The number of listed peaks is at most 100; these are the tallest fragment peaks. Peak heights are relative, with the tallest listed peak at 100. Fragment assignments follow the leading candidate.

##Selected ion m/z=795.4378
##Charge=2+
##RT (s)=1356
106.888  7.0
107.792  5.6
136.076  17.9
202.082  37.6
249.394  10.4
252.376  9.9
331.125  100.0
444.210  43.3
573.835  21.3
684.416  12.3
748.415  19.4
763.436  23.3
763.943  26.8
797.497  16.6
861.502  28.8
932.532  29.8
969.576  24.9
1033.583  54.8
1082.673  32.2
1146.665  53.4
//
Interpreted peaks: 748.415 y6; 861.502 y7; 932.532 y8; 1033.583 y9; 1146.665 y10; 573.835 y10++; 202.082 b2; 331.125 b3; 444.210 b4; 684.416 y6-CH4SO; 797.497 y7-CH4SO; 1082.673 y10-CH4SO; 763.436 precursor-CH4SO++; 763.943 precursor-CH4SO++ iso1
Candidate peptides: {"SNEILTAIIQGM[Oxidation]RK": "99%"}
Precursor error: +0.2 ppm
Bond coverage: 7 of 13
Observed mass: 1588.861 Da
Stretches of unproven order: S1-N2, I9-K14

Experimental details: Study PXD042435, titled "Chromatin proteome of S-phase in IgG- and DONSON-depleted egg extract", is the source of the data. The sample originates from Xenopus laevis. Sample conditions: material: egg extract replicating chromatin; fraction: band 06. The digestion used trypsin. Acquired on Orbitrap Fusion Lumos.